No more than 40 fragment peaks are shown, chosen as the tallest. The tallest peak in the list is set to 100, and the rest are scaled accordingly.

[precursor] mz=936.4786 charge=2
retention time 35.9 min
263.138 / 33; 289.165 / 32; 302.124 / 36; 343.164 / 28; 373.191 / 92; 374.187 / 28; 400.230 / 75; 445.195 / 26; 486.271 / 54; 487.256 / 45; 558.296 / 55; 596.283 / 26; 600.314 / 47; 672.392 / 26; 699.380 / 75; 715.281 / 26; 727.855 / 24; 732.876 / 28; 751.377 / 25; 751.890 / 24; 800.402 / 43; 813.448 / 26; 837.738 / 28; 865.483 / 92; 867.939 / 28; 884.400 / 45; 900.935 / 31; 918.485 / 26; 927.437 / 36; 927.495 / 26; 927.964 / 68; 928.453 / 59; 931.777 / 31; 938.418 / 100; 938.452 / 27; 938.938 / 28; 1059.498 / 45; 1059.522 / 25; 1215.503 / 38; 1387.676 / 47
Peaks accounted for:
m/z 373.191: b3
m/z 400.230: y3
m/z 486.271: b4
m/z 487.256: y4
m/z 558.296: y5
m/z 600.314: b6
m/z 699.380: b7
m/z 800.402: y7
m/z 927.964: prec-NH3++
m/z 1059.522: y10
Top hit: VW[+15.9949]ALGGVNTASQNASPQR
Certainty: tentative
Neutral mass: 1870.943 Da

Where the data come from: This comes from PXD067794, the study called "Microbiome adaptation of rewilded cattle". The specimen is from Bos taurus. Sample conditions: material: feces; setting: rewilded free-ranging herd, forest and coastal foraging; extract: microbial cell protein, in-gel tryptic digest. Digestion enzyme: trypsin. Instrument used: timsTOF Pro.